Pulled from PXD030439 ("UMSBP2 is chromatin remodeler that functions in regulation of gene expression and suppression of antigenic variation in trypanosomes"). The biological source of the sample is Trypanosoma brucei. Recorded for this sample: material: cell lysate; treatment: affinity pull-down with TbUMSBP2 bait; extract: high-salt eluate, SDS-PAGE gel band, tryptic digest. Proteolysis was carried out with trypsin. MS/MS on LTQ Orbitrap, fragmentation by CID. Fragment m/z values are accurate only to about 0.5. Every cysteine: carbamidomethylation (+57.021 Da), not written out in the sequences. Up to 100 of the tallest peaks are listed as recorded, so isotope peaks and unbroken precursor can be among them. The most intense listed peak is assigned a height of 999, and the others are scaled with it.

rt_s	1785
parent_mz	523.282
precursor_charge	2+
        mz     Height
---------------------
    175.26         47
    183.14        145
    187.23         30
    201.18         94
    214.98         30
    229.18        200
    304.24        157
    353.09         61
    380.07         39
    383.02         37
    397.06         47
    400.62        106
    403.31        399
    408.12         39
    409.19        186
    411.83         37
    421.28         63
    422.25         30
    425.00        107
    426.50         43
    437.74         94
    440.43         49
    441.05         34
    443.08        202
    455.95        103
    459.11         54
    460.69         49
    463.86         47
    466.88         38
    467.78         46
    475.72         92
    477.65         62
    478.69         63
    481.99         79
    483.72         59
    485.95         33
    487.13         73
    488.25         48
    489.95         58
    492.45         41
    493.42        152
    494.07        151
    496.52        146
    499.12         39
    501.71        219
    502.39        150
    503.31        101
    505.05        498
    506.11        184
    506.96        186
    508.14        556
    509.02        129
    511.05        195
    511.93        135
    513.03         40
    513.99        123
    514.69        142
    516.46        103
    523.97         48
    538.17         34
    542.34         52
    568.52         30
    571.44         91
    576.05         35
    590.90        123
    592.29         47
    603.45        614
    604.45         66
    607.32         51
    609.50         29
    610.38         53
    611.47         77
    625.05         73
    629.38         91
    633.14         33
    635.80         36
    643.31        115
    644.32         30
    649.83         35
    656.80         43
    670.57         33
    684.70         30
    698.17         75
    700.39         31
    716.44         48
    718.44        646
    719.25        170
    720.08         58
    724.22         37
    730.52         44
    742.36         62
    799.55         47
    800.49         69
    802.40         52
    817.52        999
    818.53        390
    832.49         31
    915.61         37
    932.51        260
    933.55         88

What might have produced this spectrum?
1. IDVDSLVER (very high, 99%)

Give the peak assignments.
175.26 (y1), 201.18 (a2), 229.18 (b2), 304.24 (y2), 403.31 (y3), 516.46 (y4), 603.45 (y5), 604.45 (y5 iso1), 643.31 (b6), 644.32 (b6 iso1), 700.39 (y6-H2O), 718.44 (y6), 719.25 (y6 iso1), 799.55 (y7-H2O), 800.49 (y7-NH3), 817.52 (y7), 818.53 (y7 iso1), 932.51 (y8), 933.55 (y8 iso1)

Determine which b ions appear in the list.
b2 and b6.

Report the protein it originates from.
SAM-dependent MTase RsmB/NOP-type domain-containing protein (Tb11.01.0950, Q384A7), residues 187 to 195.

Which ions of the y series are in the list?
y1, y2, y3, y4, y5, y6, y7 and y8.